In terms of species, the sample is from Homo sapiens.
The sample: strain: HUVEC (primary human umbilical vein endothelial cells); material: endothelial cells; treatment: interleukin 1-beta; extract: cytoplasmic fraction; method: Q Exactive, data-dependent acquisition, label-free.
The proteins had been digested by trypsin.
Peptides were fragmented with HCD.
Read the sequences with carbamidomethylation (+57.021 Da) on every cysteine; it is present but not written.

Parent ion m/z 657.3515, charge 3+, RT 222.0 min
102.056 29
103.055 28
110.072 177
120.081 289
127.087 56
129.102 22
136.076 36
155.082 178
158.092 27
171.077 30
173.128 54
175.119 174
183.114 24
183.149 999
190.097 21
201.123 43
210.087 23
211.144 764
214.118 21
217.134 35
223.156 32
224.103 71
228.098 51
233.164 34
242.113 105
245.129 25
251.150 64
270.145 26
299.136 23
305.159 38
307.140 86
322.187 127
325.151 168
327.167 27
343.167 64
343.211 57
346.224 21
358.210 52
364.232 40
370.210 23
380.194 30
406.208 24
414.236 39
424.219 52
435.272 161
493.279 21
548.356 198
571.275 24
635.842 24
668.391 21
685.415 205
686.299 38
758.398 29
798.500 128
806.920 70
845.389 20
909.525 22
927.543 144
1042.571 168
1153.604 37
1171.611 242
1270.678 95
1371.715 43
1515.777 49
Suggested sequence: PLFPGSTVEDELHLIFR - 99%
Modifications: none; Monoisotopic mass: 1969.0309 Da; Precursor mass error: +0.9 ppm; Matched intensity: 86%; Bonds covered: 14 of 16; Protein: Cyclin-dependent kinase 17 (CDK17, Q00537); Residues: 387-403; Taxon: Homo sapiens; Neutral mass: 1969.033 Da; Residues whose order the peaks leave open: P1-L2, G5-S6
Labelled peaks: immonium E (102.056) | immonium H (110.072) | immonium F (120.081) | internal PG-CO (127.087) | internal PG (155.082) | y1-NH3 (158.092) | internal TV-CO (173.128) | y1 (175.119) | internal TV-H2O (183.114) | a2 (183.149) | internal TV (201.123) | b2 (211.144) | internal FP-CO (217.134) | internal LH-CO (223.156) | internal PGS-H2O (224.103) | internal PGS (242.113) | internal FP (245.129) | internal LH (251.150) | y2-NH3 (305.159) | y2 (322.187) | y5²⁺ (343.211) | b3 (358.210) | internal LHL (364.232) | internal ELH (380.194) | y3 (435.272) | internal ELHL (493.279) | y4 (548.356) | internal PGSTVE (571.275) | y10²⁺ (635.842) | y5-NH3 (668.391) | y5 (685.415) | y13²⁺ (758.398) | y6 (798.500) | y14²⁺ (806.920) | y7-H2O (909.525) | y7 (927.543) | y8 (1042.571) | y9-H2O (1153.604) | y9 (1171.611) | y10 (1270.678) | y11 (1371.715) | y13 (1515.777)